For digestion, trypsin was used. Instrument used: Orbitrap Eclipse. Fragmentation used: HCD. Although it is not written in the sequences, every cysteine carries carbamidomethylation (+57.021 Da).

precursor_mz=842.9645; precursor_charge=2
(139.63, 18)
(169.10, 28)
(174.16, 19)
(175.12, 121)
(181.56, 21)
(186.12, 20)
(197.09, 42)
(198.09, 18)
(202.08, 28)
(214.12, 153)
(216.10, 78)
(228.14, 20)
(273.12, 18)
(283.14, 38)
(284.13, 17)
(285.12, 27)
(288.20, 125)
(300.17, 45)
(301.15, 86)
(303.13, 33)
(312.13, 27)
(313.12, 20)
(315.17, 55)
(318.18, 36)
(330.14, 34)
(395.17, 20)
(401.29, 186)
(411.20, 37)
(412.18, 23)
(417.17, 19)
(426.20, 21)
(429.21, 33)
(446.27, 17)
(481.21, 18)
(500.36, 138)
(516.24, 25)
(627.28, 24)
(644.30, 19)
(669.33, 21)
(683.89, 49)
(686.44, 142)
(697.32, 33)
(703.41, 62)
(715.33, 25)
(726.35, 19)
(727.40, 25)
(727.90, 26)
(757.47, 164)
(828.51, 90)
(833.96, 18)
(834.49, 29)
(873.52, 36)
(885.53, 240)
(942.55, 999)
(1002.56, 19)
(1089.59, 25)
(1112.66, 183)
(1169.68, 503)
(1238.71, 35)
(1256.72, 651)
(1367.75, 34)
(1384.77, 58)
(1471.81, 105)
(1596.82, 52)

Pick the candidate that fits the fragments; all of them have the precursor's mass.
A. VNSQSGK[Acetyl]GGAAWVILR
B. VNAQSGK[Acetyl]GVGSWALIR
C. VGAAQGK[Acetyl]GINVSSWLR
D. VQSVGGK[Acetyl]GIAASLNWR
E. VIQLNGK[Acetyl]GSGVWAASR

A fits best.

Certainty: 0.99
Annotated peaks: y1 175.12 | a2 186.12 | b2-NH3 197.09 | SQ-H2O internal 198.09 | NS internal 202.08 | b2 214.12 | SQ internal 216.10 | GK[Acetyl] internal 228.14 | QSG internal 273.12 | b3-H2O 283.14 | b3-NH3 284.13 | SQS-H2O internal 285.12 | y2 288.20 | b3 301.15 | SQS internal 303.13 | NSQ-H2O internal 312.13 | SGK[Acetyl] internal 315.17 | NSQ internal 330.14 | y3 401.29 | b4-H2O 411.20 | b4-NH3 412.18 | NSQS internal 417.17 | b4 429.21 | y4 500.36 | b5 516.24 | y13-H2O++ 683.89 | y5 686.44 | b7-NH3 726.35 | y14-H2O++ 727.40 | y14-H2O++ iso1 727.90 | y6 757.47 | y7 828.51 | p-H2O++ 833.96 | y8 885.53 | y9 942.55 | y10 1112.66 | y11 1169.68 | y12-H2O 1238.71 | y12 1256.72 | y13-NH3 1367.75 | y13 1384.77 | y14 1471.81